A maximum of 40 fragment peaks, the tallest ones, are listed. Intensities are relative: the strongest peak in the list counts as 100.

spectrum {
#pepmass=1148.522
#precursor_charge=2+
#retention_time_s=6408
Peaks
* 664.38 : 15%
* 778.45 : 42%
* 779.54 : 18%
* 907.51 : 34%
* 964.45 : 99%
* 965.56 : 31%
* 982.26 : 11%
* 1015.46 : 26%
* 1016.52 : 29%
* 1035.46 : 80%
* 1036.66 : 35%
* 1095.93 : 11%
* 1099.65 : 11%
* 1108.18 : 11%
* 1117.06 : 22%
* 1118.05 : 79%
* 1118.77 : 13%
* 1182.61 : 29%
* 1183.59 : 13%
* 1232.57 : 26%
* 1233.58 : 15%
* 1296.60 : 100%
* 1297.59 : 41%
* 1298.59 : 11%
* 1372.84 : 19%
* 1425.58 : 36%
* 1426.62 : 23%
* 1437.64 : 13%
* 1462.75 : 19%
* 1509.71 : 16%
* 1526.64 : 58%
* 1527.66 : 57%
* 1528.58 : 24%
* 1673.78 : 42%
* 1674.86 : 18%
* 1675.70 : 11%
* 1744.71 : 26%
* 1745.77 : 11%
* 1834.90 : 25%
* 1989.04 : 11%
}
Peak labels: y11 at 1296.60 | y8 at 964.45 | y9 at 1035.46 | y13 at 1526.64 | y13 isotope at 1527.66 | y14 at 1673.78 | y6 at 778.45 | y11 isotope at 1297.59 | y12 at 1425.58 | y9 isotope at 1036.66 | y7 at 907.51 | y8 isotope at 965.56 | y10 at 1182.61 | y15 at 1744.71 | y12 isotope at 1426.62 | y6 isotope at 779.54 | y14 isotope at 1674.86 | y13-NH3 at 1509.71 | y5 at 664.38 | y10 isotope at 1183.59 | b8-H2O at 982.26 | y15 isotope at 1745.77
Potential peptides:
  LC[Carbamidomethyl]YDAFTENM[Oxidation]AGENQLLER[Label:13C(6)]: 0.99
Modifications: carbamidomethylation on C2, oxidation on M10 and a heavy SILAC label on R19; Formula: C90[13C]6H148N26O35S2; Share of listed intensity explained: 69%; Bonds covered: 11 of 18; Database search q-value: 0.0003; Source protein: DNA-dependent protein kinase catalytic subunit (PRKDC, P78527); Residues: 1918-1936; Order not fixed by the main ion series: L1-D4, Q15-R19

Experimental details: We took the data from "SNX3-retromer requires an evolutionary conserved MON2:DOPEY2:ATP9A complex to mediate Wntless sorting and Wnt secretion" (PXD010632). The sample derives from Homo sapiens. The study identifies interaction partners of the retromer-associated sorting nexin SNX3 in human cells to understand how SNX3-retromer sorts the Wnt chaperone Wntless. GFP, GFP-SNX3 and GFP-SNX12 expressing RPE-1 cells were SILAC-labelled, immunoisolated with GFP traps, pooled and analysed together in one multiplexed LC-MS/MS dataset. Conditions of this sample: strain: RPE-1; material: cell lysate; extract: GFP nanotrap immunoprecipitation; silac channels: GFP (light), GFP-SNX3 (medium), GFP-SNX12 (heavy). Protease used: trypsin. Peptides were fragmented with CID and the spectra were recorded on LTQ Orbitrap Velos. Fragment tolerance: 0.5 m/z.